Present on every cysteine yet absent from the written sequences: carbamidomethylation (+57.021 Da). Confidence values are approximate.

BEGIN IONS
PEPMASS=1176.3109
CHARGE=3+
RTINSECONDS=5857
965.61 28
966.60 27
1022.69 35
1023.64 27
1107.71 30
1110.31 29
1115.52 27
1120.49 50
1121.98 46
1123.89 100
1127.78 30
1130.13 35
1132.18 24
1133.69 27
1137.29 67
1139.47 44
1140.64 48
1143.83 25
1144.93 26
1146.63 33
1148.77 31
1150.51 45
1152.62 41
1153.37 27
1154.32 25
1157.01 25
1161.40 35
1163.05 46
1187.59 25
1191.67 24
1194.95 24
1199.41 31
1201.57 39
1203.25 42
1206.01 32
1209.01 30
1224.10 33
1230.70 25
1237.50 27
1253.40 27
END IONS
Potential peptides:
#1 YLAPTILTDVDPNSKVMQEEIFGPILPIVSVK (about even, 60%)
Peak labels: 965.61 y9, 1022.69 y10, 1023.64 y10 M+1, 1163.05 y21^2, 1253.40 b22^2

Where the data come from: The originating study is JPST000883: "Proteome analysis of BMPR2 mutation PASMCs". The material is from Mus musculus. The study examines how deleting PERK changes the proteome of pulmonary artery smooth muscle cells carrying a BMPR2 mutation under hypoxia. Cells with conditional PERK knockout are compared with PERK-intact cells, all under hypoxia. Sample details: material: pulmonary artery smooth muscle cells; genotype: BMPR2 mutant, PERK conditional knockout; treatment: hypoxia. Protease: trypsin. Mass spectrometer used: Orbitrap Fusion ETD. Low-resolution MS/MS; allow 0.5 m/z on fragment masses.